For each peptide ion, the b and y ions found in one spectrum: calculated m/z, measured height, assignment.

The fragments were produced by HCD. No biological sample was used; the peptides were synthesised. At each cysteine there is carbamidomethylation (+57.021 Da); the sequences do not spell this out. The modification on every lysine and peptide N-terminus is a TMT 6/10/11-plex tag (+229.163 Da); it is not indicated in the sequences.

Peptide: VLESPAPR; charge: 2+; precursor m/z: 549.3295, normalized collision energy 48
175.119   63 "y1"
272.172   49 "y2"
329.239   100 "b1"
343.209   5 "y3"
440.262   28 "y4"
442.323   47 "b2"
527.294   47 "y5"
571.365   60 "b3"
656.336   7 "y6"
658.397   53 "b4"
755.450   5 "b5"
769.420   12 "y7"
826.487   5 "b6"

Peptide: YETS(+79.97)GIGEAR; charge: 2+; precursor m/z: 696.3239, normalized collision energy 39
175.119   98 "y1"
246.156   100 "y2"
375.199   5 "y3"
393.234   32 "b1"
432.220   14 "y4"
522.276   41 "b2"
602.326   22 "y6"
623.324   9 "b3"

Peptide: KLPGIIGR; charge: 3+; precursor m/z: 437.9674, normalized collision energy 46
175.119   100 "y1"
232.140   28 "y2"
294.218   59 "b1²⁺"
345.224   25 "y3"
350.760   58 "b2²⁺"
363.237   2 "y7²⁺"
399.286   9 "b3²⁺"
427.797   91 "b4²⁺"
458.309   12 "y4"
484.339   5 "b5²⁺"
515.330   33 "y5"
587.428   21 "b1"
612.383   79 "y6"
725.467   21 "y7"
854.586   8 "b4"

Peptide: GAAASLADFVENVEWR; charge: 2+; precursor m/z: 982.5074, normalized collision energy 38
175.119   64 "y1"
287.192   46 "b1"
358.229   66 "b2"
361.198   100 "y2"
429.266   54 "b3"
500.303   59 "b4"
587.335   59 "b5"
700.419   27 "b6"
703.352   43 "y5"
771.456   25 "b7"
886.483   93 "b8"
1033.552   34 "b9"
1078.532   67 "y8"
1193.559   19 "y9"
1464.712   23 "y12"

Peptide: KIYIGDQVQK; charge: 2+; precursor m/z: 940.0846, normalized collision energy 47
376.276   34 "y1"
504.334   21 "y2"
574.858   11 "b6²⁺"
587.428   100 "b1"
603.403   8 "y3"
700.512   27 "b2"
731.461   6 "y4"
863.576   18 "b3"
903.510   4 "y6"
976.660   4 "b4"
1033.681   4 "b5"
1148.708   13 "b6"
1276.767   4 "b7"

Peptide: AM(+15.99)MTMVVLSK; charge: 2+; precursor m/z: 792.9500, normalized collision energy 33
301.207   75 "b1"
376.276   89 "y1"
448.243   22 "b2"
463.308   100 "y2"
576.392   81 "y3"
579.283   21 "b3"
675.460   75 "y4"
680.331   17 "b4"
774.529   46 "y5"
811.371   25 "b5"
905.569   45 "y6"
910.440   29 "b6"
1006.617   21 "y7"
1009.508   23 "b7"
1122.592   13 "b8"
1137.657   16 "y8"

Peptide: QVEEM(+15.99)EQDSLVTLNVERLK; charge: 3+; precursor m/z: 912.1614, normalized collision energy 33
323.234   50 "y3²⁺"
358.229   75 "b1"
376.276   50 "y1"
457.297   25 "b2"
586.340   50 "b3"
601.377   25 "y8²⁺"
715.382   50 "b4"
750.969   100 "y11²⁺"
872.512   25 "y13²⁺"
1201.747   25 "y8"

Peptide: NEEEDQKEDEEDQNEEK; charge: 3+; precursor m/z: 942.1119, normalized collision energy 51
344.213   100 "b1"
376.276   56 "y1"
473.256   84 "b2"
505.318   29 "y2"
602.298   54 "b3"
634.361   11 "y3"
731.341   33 "b4"
748.404   12 "y4"
788.381   5 "b9²⁺"
846.368   84 "b5"
876.462   5 "y5"
974.426   20 "b6"

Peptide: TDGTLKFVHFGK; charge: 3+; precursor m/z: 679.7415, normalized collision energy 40
331.218   12 "b1"
359.216   8 "y4²⁺"
376.276   42 "y1"
433.297   84 "y2"
446.245   55 "b2"
503.266   7 "b3"
537.832   51 "b6²⁺"
580.366   94 "y3"
604.314   27 "b4"
611.366   58 "b7²⁺"
660.913   41 "y7²⁺"
717.424   100 "y4"
729.429   27 "b9²⁺"
796.490   24 "y10²⁺"
802.964   4 "b10²⁺"
816.493   25 "y5"
831.474   6 "b11²⁺"
854.003   6 "y11²⁺"
963.561   23 "y6"
1074.656   14 "b6"
1221.724   11 "b7"
1320.793   6 "b8"

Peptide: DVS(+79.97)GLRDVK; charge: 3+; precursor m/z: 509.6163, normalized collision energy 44
345.197   62 "b1"
373.740   6 "y4²⁺"
376.276   100 "y1"
430.282   4 "y5²⁺"
444.266   10 "b2"
458.793   6 "y6²⁺"
475.344   62 "y2"
590.371   47 "y3"

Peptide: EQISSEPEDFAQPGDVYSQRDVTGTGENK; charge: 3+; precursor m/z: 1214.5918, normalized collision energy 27
359.213   17 "b1"
487.271   8 "b2"
490.319   17 "y2"
600.355   25 "b3"
687.387   8 "b4"
760.897   8 "y12²⁺"
891.963   100 "y14²⁺"
903.462   50 "b6"
1026.513   50 "y17²⁺"
1034.568   8 "y8"
1199.595   92 "y20²⁺"
1244.584   50 "b9"
1257.109   8 "y21²⁺"
1304.604   17 "b21²⁺"
1370.157   42 "y23²⁺"
1590.749   8 "b12"

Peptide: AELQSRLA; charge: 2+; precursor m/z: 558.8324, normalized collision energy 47
203.139   10 "y2"
301.207   25 "b1"
344.211   2 "y6²⁺"
359.240   6 "y3"
430.250   100 "b2"
446.272   8 "y4"
457.766   10 "b6²⁺"
514.309   3 "b7²⁺"
543.334   54 "b3"
574.331   6 "y5"
671.393   29 "b4"
687.415   17 "y6"
758.425   15 "b5"
816.457   9 "y7"

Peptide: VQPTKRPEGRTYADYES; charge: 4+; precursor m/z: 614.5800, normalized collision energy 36
106.050   68 "y1"
235.092   8 "y2"
329.239   13 "b1"
390.257   61 "b6³⁺"
398.156   3 "y3"
457.297   13 "b2"
465.622   27 "b8³⁺"
484.629   2 "b9³⁺"
506.831   8 "b5²⁺"
536.663   6 "b10³⁺"
624.700   2 "b12³⁺"
648.379   6 "b13³⁺"
686.721   100 "b14³⁺"
709.694   5 "y16³⁺"
741.076   21 "b15³⁺"
784.090   40 "b16³⁺"
1061.453   3 "y9"
1287.549   3 "y11"

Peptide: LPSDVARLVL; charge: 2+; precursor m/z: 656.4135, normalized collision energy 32
231.170   4 "y2"
343.254   100 "b1"
344.254   9 "y3"
440.307   2 "b2"
484.790   22 "b7²⁺"
485.290   9 "y9²⁺"
500.355   1 "y4"
527.339   5 "b3"
541.332   9 "b8²⁺"
571.393   2 "y5"
590.866   26 "b9²⁺"
642.366   46 "b4"
670.461   47 "y6"
741.434   8 "b5"
785.488   1 "y7"
812.472   3 "b6"
872.520   3 "y8"
969.573   85 "y9"